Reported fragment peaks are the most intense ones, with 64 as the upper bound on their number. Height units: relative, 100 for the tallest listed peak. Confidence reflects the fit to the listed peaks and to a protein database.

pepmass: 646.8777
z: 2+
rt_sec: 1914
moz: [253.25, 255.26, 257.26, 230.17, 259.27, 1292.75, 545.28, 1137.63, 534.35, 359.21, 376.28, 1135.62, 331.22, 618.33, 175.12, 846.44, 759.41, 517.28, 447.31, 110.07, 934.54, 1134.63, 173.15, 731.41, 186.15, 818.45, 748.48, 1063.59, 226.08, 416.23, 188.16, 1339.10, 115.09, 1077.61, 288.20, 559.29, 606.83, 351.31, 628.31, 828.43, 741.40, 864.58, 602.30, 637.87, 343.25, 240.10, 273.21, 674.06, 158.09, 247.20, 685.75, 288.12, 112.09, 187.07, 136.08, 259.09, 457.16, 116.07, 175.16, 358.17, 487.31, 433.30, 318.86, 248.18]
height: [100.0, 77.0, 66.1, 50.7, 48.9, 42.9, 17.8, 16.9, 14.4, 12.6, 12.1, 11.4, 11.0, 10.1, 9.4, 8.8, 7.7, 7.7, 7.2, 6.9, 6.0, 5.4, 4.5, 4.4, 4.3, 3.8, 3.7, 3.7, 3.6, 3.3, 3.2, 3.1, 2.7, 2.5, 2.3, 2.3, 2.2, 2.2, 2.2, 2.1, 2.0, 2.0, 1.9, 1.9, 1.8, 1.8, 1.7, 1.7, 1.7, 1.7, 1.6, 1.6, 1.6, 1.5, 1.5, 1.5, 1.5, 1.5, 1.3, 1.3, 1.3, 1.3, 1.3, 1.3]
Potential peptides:
1) [TMT6plex]-EGETISAK[TMT6plex] 99%
Elemental formula: C50[13C]8H99N11[15N]2O19
Calculated mass: 1291.7389 Da
Bond coverage: 6 of 7
Protein's organism: Pisum sativum
Order taken from the database: T4-I5
Assignments: 230.17 -> intact tag; 1292.75 -> prec; 545.28 -> b3; 534.35 -> y3; 359.21 -> b1; 376.28 -> y1; 331.22 -> a1; 846.44 -> b6; 759.41 -> b5; 517.28 -> a3; 447.31 -> y2; 934.54 -> y7; 731.41 -> a5; 748.48 -> y5; 416.23 -> b2; 628.31 -> b4-H2O; 828.43 -> b6-H2O; 741.40 -> b5-H2O; 637.87 -> prec-H2O^2

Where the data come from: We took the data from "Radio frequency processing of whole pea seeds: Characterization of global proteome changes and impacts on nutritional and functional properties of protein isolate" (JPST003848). Sample species: Lathyrus oleraceus subsp. oleraceus. Cleaved with trypsin. The peptides were measured on Q Exactive.